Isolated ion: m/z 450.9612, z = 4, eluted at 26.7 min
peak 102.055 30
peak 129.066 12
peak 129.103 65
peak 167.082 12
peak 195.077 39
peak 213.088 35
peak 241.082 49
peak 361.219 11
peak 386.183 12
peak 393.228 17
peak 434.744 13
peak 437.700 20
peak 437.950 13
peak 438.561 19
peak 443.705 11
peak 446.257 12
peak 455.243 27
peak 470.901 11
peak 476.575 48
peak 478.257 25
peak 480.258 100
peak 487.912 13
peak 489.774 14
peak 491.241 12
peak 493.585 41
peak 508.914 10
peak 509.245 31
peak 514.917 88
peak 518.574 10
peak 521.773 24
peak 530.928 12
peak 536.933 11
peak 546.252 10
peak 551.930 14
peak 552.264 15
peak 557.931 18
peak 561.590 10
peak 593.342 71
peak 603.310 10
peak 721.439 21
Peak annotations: a1 102.06, b2-H2O 241.08, y6++ 361.22, y3 393.23, y7++ 434.74, y11+++ 438.56, y8-CH4SO++ 446.26, y12+++ 476.58, y8++ 478.26, y4 480.26, y9-CH4SO++ 489.77, y13+++ 514.92, y9++ 521.77, y14+++ 557.93, y5 593.34, y6 721.44
Peptide candidates:
1. EEDNRDSSM[+15.9949]KLSFRA, probability 0.99
Molecular formula: C72H117N23O29S; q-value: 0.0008; Protein: Chromogranin-A (CHGA, P10645); Residues: 364-378; Observed mass: 1799.816 Da

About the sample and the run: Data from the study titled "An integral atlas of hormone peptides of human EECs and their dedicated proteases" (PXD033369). Biological source: Homo sapiens. The workflow contained no protease digestion step. Which instrument? Orbitrap Exploris 480.